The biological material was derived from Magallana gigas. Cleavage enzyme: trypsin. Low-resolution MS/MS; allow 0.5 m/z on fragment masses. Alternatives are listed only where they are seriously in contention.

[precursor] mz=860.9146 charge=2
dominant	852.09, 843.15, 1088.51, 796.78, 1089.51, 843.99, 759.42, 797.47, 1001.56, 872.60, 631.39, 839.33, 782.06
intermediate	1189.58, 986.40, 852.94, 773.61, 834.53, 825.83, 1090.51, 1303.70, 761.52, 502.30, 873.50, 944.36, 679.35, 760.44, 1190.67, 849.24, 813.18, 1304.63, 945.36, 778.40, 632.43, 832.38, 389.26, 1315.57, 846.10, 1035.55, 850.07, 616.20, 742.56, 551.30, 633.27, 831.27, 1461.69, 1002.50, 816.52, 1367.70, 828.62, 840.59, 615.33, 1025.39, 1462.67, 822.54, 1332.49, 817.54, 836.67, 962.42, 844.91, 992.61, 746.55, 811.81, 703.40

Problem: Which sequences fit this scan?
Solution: ASDGSNTSELQELEIK (firm, 99%)

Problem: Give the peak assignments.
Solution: 389.26 is y3 | 502.30 is y4 | 631.39 is y5 | 759.42 is y6 | 872.60 is y7 | 1001.56 is y8 | 1088.51 is y9 | 1189.58 is y10 | 1303.70 is y11 | 782.06 is y14 2+ | 633.27 is b7 | 849.24 is b9 | 962.42 is b10 | 1332.49 is b13 | 1461.69 is b14 | 615.33 is b7-H2O | 616.20 is b7-NH3 | 703.40 is b8-NH3 | 831.27 is b9-H2O | 832.38 is b9-NH3 | 944.36 is b10-H2O | 1315.57 is b13-NH3 | 852.09 is precursor-H2O 2+ | 632.43 is y5 isotope | 760.44 is y6 isotope | 873.50 is y7 isotope | 1002.50 is y8 isotope | 1089.51 is y9 isotope | 1190.67 is y10 isotope | 1304.63 is y11 isotope | 1462.67 is b14 isotope